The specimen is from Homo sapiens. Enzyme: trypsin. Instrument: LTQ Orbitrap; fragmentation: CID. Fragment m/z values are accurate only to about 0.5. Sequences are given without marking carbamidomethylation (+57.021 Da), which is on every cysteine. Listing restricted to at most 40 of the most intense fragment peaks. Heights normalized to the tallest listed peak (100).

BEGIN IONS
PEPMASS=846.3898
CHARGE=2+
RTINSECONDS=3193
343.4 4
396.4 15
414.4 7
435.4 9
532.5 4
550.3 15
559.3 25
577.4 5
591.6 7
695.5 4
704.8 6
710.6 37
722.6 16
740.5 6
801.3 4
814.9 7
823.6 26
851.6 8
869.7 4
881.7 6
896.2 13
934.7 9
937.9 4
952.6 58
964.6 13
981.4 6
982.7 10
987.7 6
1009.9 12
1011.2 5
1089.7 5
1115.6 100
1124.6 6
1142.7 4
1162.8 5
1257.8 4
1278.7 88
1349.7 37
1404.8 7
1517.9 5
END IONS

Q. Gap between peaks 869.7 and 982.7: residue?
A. Observed 113.0, residue mass 113.1, matched to leucine or isoleucine (L/I).

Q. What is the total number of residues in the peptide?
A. 14 residues long.

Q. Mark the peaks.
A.
343.4 → b4
396.4 → b5-H2O
414.4 → b5
435.4 → y3
532.5 → y4-H2O
550.3 → y4
559.3 → b6-H2O
577.4 → b6
710.6 → y5
722.6 → b7-H2O
740.5 → b7
823.6 → y6
851.6 → b8-H2O
869.7 → b8
934.7 → y7-H2O
952.6 → y7
964.6 → b9-H2O
982.7 → b9
1115.6 → y8
1124.6 → b10-H2O
1142.7 → b10
1257.8 → b11
1278.7 → y9
1349.7 → y10
1404.8 → b12
1517.9 → b13

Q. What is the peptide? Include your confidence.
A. AGTLAYYEICDFLR - almost certain